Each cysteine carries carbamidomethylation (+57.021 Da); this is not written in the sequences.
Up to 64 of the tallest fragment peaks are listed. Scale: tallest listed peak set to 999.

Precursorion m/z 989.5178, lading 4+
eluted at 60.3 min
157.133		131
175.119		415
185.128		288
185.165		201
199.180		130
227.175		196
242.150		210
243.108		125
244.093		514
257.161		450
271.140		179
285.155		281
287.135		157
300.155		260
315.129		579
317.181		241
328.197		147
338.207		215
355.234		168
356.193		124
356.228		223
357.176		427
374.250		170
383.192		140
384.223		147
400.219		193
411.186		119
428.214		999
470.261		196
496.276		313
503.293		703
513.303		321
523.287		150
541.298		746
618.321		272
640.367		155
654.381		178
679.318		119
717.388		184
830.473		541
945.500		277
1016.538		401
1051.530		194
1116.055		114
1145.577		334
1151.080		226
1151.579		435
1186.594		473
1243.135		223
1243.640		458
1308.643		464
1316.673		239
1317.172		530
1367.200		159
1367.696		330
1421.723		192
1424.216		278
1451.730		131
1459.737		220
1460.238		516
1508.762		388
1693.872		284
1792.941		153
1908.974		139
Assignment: IADQLIVGGGIANTFIAAQGHDVGKSLYEADLVDEAKR [99%]
Modified residues: none
Elemental formula: C174H280N48O57
Calculated mass: 3954.0487 Da
Matched intensity: 85%
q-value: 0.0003
Protein match: Phosphoglycerate kinase (pgk, Q8XD03)
Location: 207-244
Measured neutral mass: 3954.042 Da
What each peak is:
a2+	157.133
y1+	175.119
b2+	185.128
int LI-CO	199.180
int LI	227.175
int QL	242.150
int DQ	244.093
int AAQ	271.140
int GGGI	285.155
int ANT	287.135
b3+	300.155
int ADQ	315.129
int QLI	355.234
int GIAN	356.193
int DQL	357.176
y3+	374.250
int IAAQ	384.223
a4+	400.219
b4-NH3+	411.186
b4+	428.214
int DQLI	470.261
y4+	503.293
a5+	513.303
b5-H2O+	523.287
b5+	541.298
y5+	618.321
b6+	654.381
y6+	717.388
y7+	830.473
y8+	945.500
y9+	1016.538
y19++	1051.530
y10+	1145.577
y21++	1151.080
y21++ 13C	1151.579
y22++	1186.594
y23++	1243.135
y23++ 13C	1243.640
y11+	1308.643
y24++	1316.673
y24++ 13C	1317.172
y25++	1367.200
y25++ 13C	1367.696
y12+	1421.723
y26++	1424.216
y27++	1459.737
y27++ 13C	1460.238
y13+	1508.762
y15+	1693.872
y16+	1792.941

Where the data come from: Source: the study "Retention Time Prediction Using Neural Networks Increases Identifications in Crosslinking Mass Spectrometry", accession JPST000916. In terms of species, the sample is from Escherichia coli. The sample: material: Fanconi anaemia monoubiquitin ligase complex; extract: SCX fractionation; fraction: SCX 25 to 28. Proteins were proteolysed with trypsin. Source instrument: Q Exactive.